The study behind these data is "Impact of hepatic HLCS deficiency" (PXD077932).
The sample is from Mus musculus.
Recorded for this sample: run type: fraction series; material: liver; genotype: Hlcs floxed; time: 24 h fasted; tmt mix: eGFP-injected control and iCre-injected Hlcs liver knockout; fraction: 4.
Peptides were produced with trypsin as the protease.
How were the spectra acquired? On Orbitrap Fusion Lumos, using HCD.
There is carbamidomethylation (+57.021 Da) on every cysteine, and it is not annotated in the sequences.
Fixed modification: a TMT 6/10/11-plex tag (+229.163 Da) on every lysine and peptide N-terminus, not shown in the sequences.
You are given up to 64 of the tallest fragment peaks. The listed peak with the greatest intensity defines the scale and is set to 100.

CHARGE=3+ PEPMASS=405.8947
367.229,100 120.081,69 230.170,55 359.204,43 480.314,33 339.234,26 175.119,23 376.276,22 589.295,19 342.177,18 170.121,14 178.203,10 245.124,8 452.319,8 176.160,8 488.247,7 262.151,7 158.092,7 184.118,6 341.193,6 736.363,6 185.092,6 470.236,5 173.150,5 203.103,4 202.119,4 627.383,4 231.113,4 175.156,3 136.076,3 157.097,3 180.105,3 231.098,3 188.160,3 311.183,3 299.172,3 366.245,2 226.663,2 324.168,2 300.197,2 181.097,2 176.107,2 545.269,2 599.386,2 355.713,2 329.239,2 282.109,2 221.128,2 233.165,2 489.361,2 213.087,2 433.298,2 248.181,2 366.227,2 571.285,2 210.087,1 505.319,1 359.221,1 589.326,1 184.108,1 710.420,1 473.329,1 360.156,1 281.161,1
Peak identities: {"y1": 175.119, "y2": 262.151, "y3": 359.204, "y3^2": 180.105, "y4": 488.247, "y5": 589.295, "y6": 736.363, "b1": 367.229, "b1^2": 184.118, "b2": 480.314, "b3": 627.383, "y1-NH3": 158.092, "y2-NH3": 245.124, "y3-H2O": 341.193, "y3-NH3": 342.177, "y4-H2O": 470.236, "y5-H2O": 571.285, "b4-H2O": 710.420, "b4-H2O^2": 355.713, "a1": 339.234, "a2": 452.319, "a3": 599.386, "PS-CO internal": 157.097, "PS internal": 185.092, "TE-CO internal": 203.103, "TE-H2O internal": 213.087, "TE internal": 231.098, "Imm-F": 120.081, "whole tag": 230.170}
Candidate sequences:
1. HLFTEPSR | confident, 99%
PTMs: only the fixed ones
Formula: C52[13C]4H87N14[15N]O15
Precursor error: +1.0 ppm
Share of listed intensity explained: 80%
Bond coverage: 7 of 7
Protein: Transmembrane protein 135 (Tmem135, Q9CYV5)
Protein positions: 280-287
Species: Mus musculus
Neutral mass: 1214.662 Da
Stretches of unproven order: none